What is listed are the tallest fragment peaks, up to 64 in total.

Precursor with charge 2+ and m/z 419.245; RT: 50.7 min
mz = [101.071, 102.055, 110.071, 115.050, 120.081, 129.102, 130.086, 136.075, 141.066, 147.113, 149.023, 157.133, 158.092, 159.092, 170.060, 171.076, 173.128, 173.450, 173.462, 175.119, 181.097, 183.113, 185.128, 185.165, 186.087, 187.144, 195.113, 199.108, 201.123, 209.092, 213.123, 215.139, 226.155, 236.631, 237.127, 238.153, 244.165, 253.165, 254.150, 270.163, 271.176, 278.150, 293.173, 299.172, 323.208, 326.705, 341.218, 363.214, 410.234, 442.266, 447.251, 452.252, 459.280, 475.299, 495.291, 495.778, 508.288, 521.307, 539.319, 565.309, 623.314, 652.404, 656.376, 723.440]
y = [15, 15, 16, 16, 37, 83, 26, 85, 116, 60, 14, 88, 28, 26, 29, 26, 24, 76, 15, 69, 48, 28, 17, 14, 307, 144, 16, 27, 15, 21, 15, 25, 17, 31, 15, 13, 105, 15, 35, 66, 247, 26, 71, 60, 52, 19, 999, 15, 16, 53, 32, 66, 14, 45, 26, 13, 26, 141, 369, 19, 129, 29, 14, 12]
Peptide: GGAIPTPPK (99%)
PTMs: none
Calculated mass: 836.4756 Da
Share of listed intensity explained: 67%
Cleavages seen: 7 of 8
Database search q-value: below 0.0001
Neutral mass: 836.475 Da
Stretches of unproven order: none
Annotated peaks:
- 147.113: y1+
- 244.165: y2+
- 341.218: y3+
- 442.266: y4+
- 539.319: y5+
- 270.163: y5++
- 652.404: y6+
- 326.705: y6++
- 723.440: y7+
- 115.050: b2+
- 186.087: b3+
- 299.172: b4+
- 129.102: y1-H2O+
- 130.086: y1-NH3+
- 226.155: y2-H2O+
- 323.208: y3-H2O+
- 213.123: y4-NH3++
- 521.307: y5-H2O+
- 158.092: a3+
- 271.176: a4+
- 157.133: int. AI-CO
- 181.097: int. PT-H2O
- 185.128: int. AI
- 195.113: int. PP
- 199.108: int. PT

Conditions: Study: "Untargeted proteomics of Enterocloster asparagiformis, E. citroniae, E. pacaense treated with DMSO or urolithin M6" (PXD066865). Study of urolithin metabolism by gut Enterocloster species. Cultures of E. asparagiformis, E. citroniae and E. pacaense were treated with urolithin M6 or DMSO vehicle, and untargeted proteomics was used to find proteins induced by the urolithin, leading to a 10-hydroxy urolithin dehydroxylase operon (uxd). The protease here was trypsin. Acquisition was done on Orbitrap Fusion.